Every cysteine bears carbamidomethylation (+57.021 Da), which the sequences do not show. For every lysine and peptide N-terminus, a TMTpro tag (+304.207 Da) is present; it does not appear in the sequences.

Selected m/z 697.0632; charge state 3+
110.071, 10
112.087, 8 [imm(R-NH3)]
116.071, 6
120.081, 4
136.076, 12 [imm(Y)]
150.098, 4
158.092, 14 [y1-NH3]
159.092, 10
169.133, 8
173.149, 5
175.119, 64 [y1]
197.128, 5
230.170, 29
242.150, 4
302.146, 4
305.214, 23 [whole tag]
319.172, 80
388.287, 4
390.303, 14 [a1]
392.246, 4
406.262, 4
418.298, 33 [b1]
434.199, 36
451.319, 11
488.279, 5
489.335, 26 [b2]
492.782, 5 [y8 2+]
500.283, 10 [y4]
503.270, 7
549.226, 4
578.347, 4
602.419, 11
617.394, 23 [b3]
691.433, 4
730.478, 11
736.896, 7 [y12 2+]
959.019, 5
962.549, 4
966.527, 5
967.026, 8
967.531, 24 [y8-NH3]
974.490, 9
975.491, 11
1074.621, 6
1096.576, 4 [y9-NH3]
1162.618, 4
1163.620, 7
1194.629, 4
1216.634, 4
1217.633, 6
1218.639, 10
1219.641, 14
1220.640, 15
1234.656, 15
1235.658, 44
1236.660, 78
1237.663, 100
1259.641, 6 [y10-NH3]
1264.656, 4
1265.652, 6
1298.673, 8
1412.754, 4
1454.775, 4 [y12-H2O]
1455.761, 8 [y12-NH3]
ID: LAQPVYETVQRPLDR (90%)
Modifications: only the fixed ones; Calculated monoisotopic mass: 2088.1652 Da; Error: +1.2 ppm; Bond coverage: 6 of 14; Neutral mass: 2088.168 Da
Probably mixed in: IALQLDDGSR (2+, m/z 696.40): y3 319.172, y4 434.199, y5 549.226, b3 602.419, b4 730.478, y9 974.490

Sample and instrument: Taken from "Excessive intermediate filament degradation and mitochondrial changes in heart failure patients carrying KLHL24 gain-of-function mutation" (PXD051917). The sample material stems from Homo sapiens. Proteins were digested with trypsin. Instrument used: Orbitrap Exploris 480. Fragmentation used: HCD.